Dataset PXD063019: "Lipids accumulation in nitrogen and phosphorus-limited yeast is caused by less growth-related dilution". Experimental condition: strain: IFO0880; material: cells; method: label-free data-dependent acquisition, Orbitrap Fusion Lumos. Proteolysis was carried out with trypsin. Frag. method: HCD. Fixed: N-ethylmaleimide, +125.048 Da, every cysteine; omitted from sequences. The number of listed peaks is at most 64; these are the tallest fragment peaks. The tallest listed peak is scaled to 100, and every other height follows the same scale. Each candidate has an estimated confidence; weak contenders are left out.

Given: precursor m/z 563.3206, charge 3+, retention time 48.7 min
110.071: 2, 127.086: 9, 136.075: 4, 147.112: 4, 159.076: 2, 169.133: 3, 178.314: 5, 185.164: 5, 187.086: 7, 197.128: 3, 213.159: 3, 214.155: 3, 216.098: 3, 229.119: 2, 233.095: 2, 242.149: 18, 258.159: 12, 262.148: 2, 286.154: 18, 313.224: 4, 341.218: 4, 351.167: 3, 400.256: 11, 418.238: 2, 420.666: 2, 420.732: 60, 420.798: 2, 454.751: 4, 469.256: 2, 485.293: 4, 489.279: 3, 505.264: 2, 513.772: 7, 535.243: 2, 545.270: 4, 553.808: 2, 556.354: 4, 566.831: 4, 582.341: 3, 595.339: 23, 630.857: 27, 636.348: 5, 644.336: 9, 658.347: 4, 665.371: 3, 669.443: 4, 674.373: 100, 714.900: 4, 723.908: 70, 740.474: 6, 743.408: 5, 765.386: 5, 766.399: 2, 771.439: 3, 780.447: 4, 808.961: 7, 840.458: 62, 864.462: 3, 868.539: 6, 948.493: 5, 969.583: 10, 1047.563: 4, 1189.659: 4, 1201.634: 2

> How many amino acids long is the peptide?
A total of 17 residues.

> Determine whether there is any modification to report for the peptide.
The answer is no.

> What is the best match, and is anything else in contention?
AGIVSAGYTQALRPGVK, 0.99

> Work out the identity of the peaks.
ion	m/z
Y immonium	136.075
y1	147.112
internal SA	159.076
internal IV-CO	185.164
internal IV	213.159
a3	214.155
internal SAG	216.098
b3	242.149
a4	313.224
b4	341.218
y4	400.256
y9^2	485.293
y5	556.354
y10^2	566.831
y11^2	595.339
y12^2	630.857
b13-NH3^2	636.348
y13-H2O^2	665.371
y6	669.443
y13^2	674.373
y14-H2O^2	714.900
y14^2	723.908
y7	740.474
b16^2	771.439
y15^2	780.447
y16^2	808.961
y8	868.539
b10	948.493
y9	969.583
y11	1189.659

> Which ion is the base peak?
Ion: y13^2. m/z: 674.373. Corresponds to the last 13 residues (SAGYTQALRPGVK), charge 2+.

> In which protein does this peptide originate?
Voltage-dependent ion-selective channel (Rt10032_c13g4990, A0A511KKS7, Rhodotorula toruloides), residues 257 to 273 (other genes whose proteins hold it: 2).

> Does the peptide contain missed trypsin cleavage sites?
No missed cleavages.

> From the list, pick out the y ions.
y1, y4, y5, y6, y7, y8, y9, y10, y11, y12, y13, y14, y15 and y16.